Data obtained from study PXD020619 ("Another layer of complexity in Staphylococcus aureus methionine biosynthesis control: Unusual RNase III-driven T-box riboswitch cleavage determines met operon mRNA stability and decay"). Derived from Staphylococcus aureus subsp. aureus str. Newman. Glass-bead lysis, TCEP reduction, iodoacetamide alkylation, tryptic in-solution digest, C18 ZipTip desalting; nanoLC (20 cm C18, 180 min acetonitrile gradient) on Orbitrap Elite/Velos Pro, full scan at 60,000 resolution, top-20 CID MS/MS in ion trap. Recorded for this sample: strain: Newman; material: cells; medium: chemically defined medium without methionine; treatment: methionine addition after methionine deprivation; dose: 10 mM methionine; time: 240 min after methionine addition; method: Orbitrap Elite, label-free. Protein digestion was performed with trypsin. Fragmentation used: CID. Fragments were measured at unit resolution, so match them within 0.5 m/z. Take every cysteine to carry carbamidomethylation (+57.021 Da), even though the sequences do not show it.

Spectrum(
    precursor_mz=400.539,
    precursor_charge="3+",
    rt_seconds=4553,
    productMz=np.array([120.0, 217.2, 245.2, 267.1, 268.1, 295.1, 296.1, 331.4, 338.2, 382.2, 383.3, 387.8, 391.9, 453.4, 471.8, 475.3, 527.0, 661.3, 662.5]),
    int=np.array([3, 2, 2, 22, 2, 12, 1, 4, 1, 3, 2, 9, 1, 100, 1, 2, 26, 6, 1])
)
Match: FFMISVHYR
Assignment confidence: high, 99%
Modified residues: none | Molecular formula: C58H82N14O12S | Monoisotopic mass: 1198.5957 Da | Share of listed intensity explained: 89% | Bonds covered: 4 of 8 | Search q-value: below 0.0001 | Protein match: Cysteine--tRNA ligase (cysS, A6QEI2) | Location: 290-298 | Taxon: Staphylococcus aureus | Precursor neutral mass: 1198.595 Da | Order taken from the database: S5-R9
Ions assigned: {"y7^2+": 453.4, "y8^2+": 527.0, "a2": 267.1, "b2": 295.1, "y6^2+": 387.8, "y5": 661.3, "y5^2+": 331.4, "y5 iso1": 662.5}